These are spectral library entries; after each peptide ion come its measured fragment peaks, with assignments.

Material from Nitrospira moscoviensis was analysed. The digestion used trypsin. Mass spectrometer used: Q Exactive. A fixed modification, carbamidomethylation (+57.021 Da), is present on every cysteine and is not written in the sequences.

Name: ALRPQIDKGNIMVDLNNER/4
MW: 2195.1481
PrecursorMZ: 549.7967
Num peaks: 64
157.134 16 a2
172.072 7 internal-GN
175.119 44 y1
183.113 10
185.129 7 b2
200.140 10 internal-NI-CO
201.124 31 internal-ID-CO
203.122 8
215.103 9 internal-VD
226.119 13 internal-PQ
228.135 9 internal-NI
229.119 7 internal-ID
239.095 14
240.134 7
255.145 7
304.162 10 y2
341.230 56 b3
401.178 12 y3-NH3
418.205 29 y3
481.283 15 b9-H2O++
507.269 23
511.252 7
515.221 22 y4-NH3
527.295 34
528.290 11
532.249 86 y4
538.796 11 b10-NH3++
543.215 10
547.310 42 b10++
559.321 24
566.340 25 b5
581.342 14
589.855 68
595.342 17 b11-NH3++
603.853 31 b11++
622.860 11
626.364 31
628.300 9 y5-NH3
631.378 10
631.872 8
645.332 76 y5
647.349 9
651.430 15 a6
655.382 12
655.875 9
661.364 7
669.375 8 b12++
672.409 8
679.426 26 b6
743.335 15 y6-NH3
760.360 100 y6
769.418 15
776.419 10 b14++
787.433 11
789.430 12
794.454 49 b7
811.480 18
841.467 8
842.402 8 y7-NH3
858.474 8
859.428 53 y7
866.474 9
922.550 12 b8
975.490 16
Estimated probability: 99%

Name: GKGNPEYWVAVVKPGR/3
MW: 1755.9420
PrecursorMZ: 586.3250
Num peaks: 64
122.060 8
123.080 11
129.103 100
130.065 17
130.086 11
136.067 5
136.076 52 Imm-Y
139.086 5
141.102 7
143.118 15
147.113 19
152.071 5
157.134 20
159.078 5
159.092 28 Imm-W
159.113 10
169.097 8 b2-NH3
169.134 5
170.060 6
171.113 10
171.148 5
174.992 8
175.120 36 y1
183.113 5
183.149 6
185.129 10
185.164 9
186.124 16 b2
187.108 13
187.144 24
195.089 5
197.128 5
199.107 10
201.124 8
212.104 5
213.161 6
215.139 13
223.132 9
226.119 7 b3-NH3
227.103 11
238.119 4
241.143 6
242.150 17
244.166 6
252.999 7
271.144 5
297.156 7
312.168 10 y3-NH3
329.006 11
329.193 29 y3
350.151 5
457.294 16 y4
470.332 5
556.356 25 y5
583.284 6 b6
655.429 14 y6
726.464 31 y7
746.354 9 b7
761.405 5
818.444 17
825.529 13 y8
932.425 5 b8
959.548 7
988.542 9
Estimated probability: 99%